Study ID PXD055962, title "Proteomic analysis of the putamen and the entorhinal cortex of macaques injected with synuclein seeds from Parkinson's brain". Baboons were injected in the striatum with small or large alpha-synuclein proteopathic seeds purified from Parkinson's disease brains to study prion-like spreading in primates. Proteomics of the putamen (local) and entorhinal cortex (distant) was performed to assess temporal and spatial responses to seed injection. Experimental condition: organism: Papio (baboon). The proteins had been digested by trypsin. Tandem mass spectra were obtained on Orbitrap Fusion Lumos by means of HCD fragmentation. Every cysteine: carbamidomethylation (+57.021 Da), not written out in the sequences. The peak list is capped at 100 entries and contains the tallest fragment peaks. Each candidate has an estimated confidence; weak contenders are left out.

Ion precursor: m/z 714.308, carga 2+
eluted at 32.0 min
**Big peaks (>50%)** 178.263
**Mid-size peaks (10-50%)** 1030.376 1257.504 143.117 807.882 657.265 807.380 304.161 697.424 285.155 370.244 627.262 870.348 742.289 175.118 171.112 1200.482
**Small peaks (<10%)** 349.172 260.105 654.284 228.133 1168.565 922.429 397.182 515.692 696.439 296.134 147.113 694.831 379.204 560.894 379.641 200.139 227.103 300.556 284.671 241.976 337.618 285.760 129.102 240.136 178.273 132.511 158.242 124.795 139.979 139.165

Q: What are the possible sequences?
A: AVGGICQDYDSDK (confidence 99%)

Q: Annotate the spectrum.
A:
mz,ion
1030.376,y8
1257.504,y11
143.117,a2
285.155,b4
627.262,y5
870.348,y7
742.289,y6
171.112,b2
1200.482,y10
349.172,y3
228.133,b3
515.692,y8++
147.113,y1
200.139,a3
129.102,y1-H2O

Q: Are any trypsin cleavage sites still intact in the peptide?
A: No missed cleavages.

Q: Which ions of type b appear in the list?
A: b2, b3 and b4.